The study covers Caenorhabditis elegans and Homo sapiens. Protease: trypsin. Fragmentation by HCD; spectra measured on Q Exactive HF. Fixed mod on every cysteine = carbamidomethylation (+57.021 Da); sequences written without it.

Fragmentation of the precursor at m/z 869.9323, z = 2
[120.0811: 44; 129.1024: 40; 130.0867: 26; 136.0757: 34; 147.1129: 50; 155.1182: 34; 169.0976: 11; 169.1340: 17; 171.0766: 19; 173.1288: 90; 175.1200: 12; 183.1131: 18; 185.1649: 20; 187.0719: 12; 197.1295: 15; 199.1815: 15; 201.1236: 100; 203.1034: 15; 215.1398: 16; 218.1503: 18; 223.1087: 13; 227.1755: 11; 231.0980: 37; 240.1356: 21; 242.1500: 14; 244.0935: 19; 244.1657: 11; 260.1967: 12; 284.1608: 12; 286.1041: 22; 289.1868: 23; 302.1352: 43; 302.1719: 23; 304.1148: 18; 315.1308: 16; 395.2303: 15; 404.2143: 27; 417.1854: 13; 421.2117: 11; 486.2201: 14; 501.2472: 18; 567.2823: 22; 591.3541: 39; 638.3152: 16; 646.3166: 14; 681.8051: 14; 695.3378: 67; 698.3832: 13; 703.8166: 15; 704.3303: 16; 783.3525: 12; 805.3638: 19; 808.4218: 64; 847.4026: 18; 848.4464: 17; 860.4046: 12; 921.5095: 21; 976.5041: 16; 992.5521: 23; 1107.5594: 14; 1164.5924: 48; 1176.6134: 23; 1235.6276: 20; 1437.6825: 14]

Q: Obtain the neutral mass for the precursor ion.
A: 1737.850 Da = 2 × (m/z − 1.00728).

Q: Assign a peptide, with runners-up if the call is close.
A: SLTSDAGDAILGAYDAAK
Reliability: very high

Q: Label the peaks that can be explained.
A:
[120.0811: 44 [?]; 129.1024: 40 [y1-H2O+]; 130.0867: 26 [y1-NH3+]; 136.0757: 34 [immonium Y]; 147.1129: 50 [y1+]; 155.1182: 34 [?]; 169.0976: 11 [?]; 169.1340: 17 [?]; 171.0766: 19 [?]; 173.1288: 90 [a2+]; 175.1200: 12 [?]; 183.1131: 18 [b2-H2O+]; 185.1649: 20 [?]; 187.0719: 12 [internal-DA]; 197.1295: 15 [internal-LT-H2O]; 199.1815: 15 [internal-IL-CO]; 201.1236: 100 [b2+]; 203.1034: 15 [?]; 215.1398: 16 [internal-LT]; 218.1503: 18 [y2+]; 223.1087: 13 [?]; 227.1755: 11 [internal-IL]; 231.0980: 37 [?]; 240.1356: 21 [?]; 242.1500: 14 [internal-LGA]; 244.0935: 19 [internal-DAG]; 244.1657: 11 [?]; 260.1967: 12 [?]; 284.1608: 12 [b3-H2O+]; 286.1041: 22 [internal-TSD-H2O]; 289.1868: 23 [y3+]; 302.1352: 43 [?]; 302.1719: 23 [b3+]; 304.1148: 18 [internal-TSD]; 315.1308: 16 [internal-AGDA]; 395.2303: 15 [?]; 404.2143: 27 [y4+]; 417.1854: 13 [?]; 421.2117: 11 [?]; 486.2201: 14 [b5-H2O+]; 501.2472: 18 [?]; 567.2823: 22 [y5+]; 591.3541: 39 [?]; 638.3152: 16 [y6+]; 646.3166: 14 [?]; 681.8051: 14 [?]; 695.3378: 67 [y7+]; 698.3832: 13 [?]; 703.8166: 15 [?]; 704.3303: 16 [?]; 783.3525: 12 [?]; 805.3638: 19 [?]; 808.4218: 64 [y8+]; 847.4026: 18 [?]; 848.4464: 17 [?]; 860.4046: 12 [?]; 921.5095: 21 [y9+]; 976.5041: 16 [?]; 992.5521: 23 [?]; 1107.5594: 14 [y11+]; 1164.5924: 48 [y12+]; 1176.6134: 23 [?]; 1235.6276: 20 [y13+]; 1437.6825: 14 [y15+]]

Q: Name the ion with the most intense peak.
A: m/z: 201.1236 | Ion: b2+ | Description: the first 2 residues (SL), charge 1+

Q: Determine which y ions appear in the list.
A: y1, y2, y3, y4, y5, y6, y7, y8, y9, y11, y12, y13 and y15.